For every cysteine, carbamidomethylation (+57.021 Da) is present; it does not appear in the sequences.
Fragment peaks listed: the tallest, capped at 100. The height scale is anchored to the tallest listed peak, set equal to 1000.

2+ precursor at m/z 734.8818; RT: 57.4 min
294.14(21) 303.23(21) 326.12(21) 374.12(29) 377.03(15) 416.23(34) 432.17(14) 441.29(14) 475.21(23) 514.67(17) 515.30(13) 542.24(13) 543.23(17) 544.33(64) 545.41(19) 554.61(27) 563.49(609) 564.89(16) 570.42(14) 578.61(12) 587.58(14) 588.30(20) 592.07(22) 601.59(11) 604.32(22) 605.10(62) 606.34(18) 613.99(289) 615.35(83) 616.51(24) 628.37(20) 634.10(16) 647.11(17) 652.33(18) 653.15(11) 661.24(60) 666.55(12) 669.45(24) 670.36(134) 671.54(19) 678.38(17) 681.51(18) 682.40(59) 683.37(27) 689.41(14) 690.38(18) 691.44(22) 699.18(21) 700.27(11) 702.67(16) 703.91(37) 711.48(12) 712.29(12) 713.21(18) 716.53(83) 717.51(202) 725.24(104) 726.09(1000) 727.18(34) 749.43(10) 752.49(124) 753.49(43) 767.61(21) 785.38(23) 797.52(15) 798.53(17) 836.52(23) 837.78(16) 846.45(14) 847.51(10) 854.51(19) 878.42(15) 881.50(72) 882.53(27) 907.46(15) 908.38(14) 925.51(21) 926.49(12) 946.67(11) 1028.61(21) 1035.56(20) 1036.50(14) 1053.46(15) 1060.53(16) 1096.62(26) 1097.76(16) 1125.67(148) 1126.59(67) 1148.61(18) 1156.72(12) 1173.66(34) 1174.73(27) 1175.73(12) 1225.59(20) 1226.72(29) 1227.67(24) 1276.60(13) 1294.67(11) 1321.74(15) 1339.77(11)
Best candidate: EITPFEHAQLQR, probability 0.99
Chemical formula: C65H101N19O20; Mass error: +1.4 ppm; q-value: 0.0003; Organism: Thermaerobacillus caldiproteolyticus; Stretches of unproven order: Q11-R12
Ion assignments: 303.23: y2, 416.23: y3, 544.33: y4, 615.35: y5, 752.49: y6, 881.50: y7, 1028.61: y8, 1125.67: y9, 563.49: y9 2+, 1226.72: y10, 613.99: y10 2+, 670.36: y11 2+, 717.51: b6, 925.51: b8, 326.12: b3-H2O, 836.52: b7-H2O, 726.09: prec-H2O 2+, 545.41: y4 iso1, 616.51: y5 iso1, 753.49: y6 iso1, 882.53: y7 iso1, 926.49: b8 iso1, 1126.59: y9 iso1, 1227.67: y10 iso1

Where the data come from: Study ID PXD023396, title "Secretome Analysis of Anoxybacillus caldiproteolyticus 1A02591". Organism(s): Thermaerobacillus caldiproteolyticus. Sample conditions: strain: 1A02591; material: culture supernatant (secretome); medium: casein medium (0.3% casein, 0.2% yeast extract, artificial seawater, pH 7.5); time: 12 h growth at 55°C; extract: TCA/acetone precipitated proteins, trypsin digest; genome: JAEILW000000000. Protein digestion was performed with trypsin. The instrument was LTQ Orbitrap Elite, and the fragmentation method was CID. MS2 resolution: low (0.5 m/z tolerance).